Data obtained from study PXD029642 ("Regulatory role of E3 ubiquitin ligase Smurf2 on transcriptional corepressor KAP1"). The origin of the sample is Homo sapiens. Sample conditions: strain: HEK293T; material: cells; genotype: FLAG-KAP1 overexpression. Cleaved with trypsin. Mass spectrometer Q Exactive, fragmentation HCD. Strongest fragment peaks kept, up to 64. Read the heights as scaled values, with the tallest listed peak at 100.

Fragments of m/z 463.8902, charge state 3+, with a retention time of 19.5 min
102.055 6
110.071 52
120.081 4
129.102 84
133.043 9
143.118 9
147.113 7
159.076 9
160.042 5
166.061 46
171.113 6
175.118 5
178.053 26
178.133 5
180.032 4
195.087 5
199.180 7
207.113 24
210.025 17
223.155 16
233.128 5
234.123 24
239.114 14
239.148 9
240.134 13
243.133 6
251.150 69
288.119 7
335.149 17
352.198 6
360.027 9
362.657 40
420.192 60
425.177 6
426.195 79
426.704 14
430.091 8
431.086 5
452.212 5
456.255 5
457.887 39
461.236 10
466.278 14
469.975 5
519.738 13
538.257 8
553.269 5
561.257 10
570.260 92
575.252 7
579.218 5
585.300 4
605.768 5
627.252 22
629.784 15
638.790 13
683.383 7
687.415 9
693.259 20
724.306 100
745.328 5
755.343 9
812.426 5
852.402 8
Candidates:
#1 IHTGEKPYEC(cam)R | almost certain, 98%
Mods: carbamidomethylation on C10
Formula: C59H92N18O19S
Mass error: -1.4 ppm
Share of listed intensity explained: 57%
Bond coverage: 8 of 10
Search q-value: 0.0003
Observed mass: 1388.649 Da
Peak assignments:
102.055 immonium E
110.071 immonium H
133.043 immonium C(cam)
159.076 internal-TG
175.118 y1
223.155 a2
239.114 internal-HT
251.150 b2
288.119 internal-TGE
335.149 y2
352.198 b3
362.657 y5 2+
425.177 internal-HTGE
426.195 y10 3+
426.704 y6 2+
457.887 precursor-H2O 3+
519.738 y8 2+
538.257 b5
561.257 y9-H2O 2+
570.260 y9 2+
627.252 y4
629.784 y10-H2O 2+
638.790 y10 2+
724.306 y5
852.402 y6